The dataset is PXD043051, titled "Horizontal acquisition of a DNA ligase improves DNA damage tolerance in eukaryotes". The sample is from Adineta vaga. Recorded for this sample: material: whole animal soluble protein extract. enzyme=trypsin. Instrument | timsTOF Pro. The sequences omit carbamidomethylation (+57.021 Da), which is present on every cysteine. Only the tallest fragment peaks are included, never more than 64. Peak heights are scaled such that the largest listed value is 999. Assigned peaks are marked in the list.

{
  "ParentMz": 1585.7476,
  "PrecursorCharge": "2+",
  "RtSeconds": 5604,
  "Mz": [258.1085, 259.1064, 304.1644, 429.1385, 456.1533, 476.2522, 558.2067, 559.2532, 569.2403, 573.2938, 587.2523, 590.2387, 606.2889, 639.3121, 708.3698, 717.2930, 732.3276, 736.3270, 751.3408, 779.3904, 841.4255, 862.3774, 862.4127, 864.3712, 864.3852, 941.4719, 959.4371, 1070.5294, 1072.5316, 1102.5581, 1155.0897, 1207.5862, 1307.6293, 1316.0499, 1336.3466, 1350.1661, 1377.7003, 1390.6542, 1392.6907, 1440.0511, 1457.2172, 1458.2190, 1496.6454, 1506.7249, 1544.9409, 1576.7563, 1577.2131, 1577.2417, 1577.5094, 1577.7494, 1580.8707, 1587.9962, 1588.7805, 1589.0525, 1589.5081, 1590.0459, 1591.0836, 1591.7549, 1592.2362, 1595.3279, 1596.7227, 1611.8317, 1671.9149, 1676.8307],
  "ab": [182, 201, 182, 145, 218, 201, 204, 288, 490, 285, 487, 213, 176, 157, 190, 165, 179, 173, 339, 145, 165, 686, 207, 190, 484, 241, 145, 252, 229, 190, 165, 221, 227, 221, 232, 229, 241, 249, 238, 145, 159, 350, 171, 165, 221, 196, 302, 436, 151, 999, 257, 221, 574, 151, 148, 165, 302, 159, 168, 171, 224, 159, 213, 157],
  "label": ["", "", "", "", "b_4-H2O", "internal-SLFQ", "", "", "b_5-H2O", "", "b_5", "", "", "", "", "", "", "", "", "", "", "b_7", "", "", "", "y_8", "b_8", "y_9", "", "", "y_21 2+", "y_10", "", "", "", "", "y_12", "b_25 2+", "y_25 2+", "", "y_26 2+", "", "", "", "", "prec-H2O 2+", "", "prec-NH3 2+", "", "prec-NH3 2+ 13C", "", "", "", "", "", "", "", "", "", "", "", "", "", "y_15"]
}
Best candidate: CPESLFQPSFLGMEVAGIHETTFNSIMK
Estimated confidence: 90%
Runners-up: none close
Chemical formula: C141H216N34O43S3
Calculated monoisotopic mass: 3169.4923 Da
Backbone bonds with an ion: 11 of 27
Precursor neutral mass: 3169.481 Da